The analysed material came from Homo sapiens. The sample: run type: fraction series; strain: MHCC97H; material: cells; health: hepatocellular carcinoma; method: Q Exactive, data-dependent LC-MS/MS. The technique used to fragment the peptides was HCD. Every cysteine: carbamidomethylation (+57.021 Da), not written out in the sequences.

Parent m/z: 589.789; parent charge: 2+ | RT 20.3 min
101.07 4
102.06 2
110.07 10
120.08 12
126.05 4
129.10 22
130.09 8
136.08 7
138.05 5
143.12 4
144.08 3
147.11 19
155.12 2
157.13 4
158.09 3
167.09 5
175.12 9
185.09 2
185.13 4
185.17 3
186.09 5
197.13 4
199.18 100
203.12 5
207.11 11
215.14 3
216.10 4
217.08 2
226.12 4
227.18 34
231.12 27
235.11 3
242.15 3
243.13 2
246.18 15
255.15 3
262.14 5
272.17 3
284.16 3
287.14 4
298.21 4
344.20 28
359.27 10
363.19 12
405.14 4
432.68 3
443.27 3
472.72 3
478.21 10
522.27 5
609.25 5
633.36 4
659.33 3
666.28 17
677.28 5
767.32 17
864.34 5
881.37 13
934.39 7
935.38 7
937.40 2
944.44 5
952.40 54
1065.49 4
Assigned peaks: [(147.11, "y_1"), (262.14, "y_2"), (363.19, "y_3"), (478.21, "y_4"), (609.25, "y_5"), (666.28, "y_6"), (767.32, "y_7"), (881.37, "y_8"), (952.40, "y_9"), (1065.49, "y_10"), (227.18, "b_2"), (298.21, "b_3"), (129.10, "y_1-H2O"), (130.09, "y_1-NH3"), (864.34, "y_8-NH3"), (432.68, "y_8-NH3^2"), (934.39, "y_9-H2O"), (935.38, "y_9-NH3"), (199.18, "a_2"), (157.13, "int IA-CO"), (158.09, "int AN-CO"), (185.13, "int IA"), (186.09, "int AN"), (216.10, "int NT"), (217.08, "int DT"), (287.14, "int ANT"), (405.14, "int TGMD")]
Candidate peptides:
  LIANTGMDTDK (confidence 99%)
Modified residues: none; Intensity explained: 62%; From protein: T-complex protein 1 subunit beta (CCT2, P78371); Residues: 238-248; Measured neutral mass: 1177.563 Da; Order not fixed by the main ion series: none